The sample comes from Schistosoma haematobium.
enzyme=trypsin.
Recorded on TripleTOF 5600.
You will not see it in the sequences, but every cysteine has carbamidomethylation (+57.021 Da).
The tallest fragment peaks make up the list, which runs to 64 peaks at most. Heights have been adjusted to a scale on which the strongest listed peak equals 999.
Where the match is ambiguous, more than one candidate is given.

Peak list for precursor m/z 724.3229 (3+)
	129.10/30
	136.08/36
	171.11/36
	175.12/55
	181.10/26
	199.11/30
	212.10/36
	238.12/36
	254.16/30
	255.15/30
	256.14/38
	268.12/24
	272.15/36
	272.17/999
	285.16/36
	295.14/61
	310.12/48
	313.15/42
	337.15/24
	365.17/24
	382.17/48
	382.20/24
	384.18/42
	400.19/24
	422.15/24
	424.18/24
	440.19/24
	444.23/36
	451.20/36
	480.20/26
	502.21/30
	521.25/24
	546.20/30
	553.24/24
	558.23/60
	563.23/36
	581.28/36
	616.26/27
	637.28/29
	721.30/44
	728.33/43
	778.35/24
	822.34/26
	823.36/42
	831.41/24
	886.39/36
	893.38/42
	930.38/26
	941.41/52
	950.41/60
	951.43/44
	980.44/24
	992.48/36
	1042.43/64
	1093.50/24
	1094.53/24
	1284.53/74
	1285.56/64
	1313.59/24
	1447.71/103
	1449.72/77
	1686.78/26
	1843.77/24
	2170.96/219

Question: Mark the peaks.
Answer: [(175.12, "y1 +R"), (272.17, "y2 +P"), (444.23, "y4 +GD"), (581.28, "y5 +H"), (728.33, "y6 +F"), (1093.50, "y9 +TYT"), (1313.59, "y11 +GY"), (778.35, "y14^2+ +GGQ"), (886.39, "y16^2+ +SE"), (980.44, "y18^2+ +TS"), (212.10, "b3 +GGP"), (313.15, "b4 +T"), (400.19, "b5 +S"), (616.26, "b7 +SE"), (950.41, "b19^2+"), (254.16, "y2-18"), (295.14, "b4-18"), (382.17, "b5-18"), (285.16, "a4"), (171.11, "int PT-28"), (199.11, "int PT"), (136.08, "immonium Y")]

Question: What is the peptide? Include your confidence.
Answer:
#1 GGPTSSEGGQGYTYTFHGDPR (99%)

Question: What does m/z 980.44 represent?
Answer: m/z 980.44 is y18^2+: the last 18 residues (TSSEGGQGYTYTFHGDPR), charge 2+.

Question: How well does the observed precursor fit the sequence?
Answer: The computed m/z is 724.3190; the error is therefore +5.4 ppm.

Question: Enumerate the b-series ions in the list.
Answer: b3, b4, b5, b7 and b19.

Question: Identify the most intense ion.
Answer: m/z: 272.17 | Ion: y2 | Description: the last 2 residues (PR), charge 1+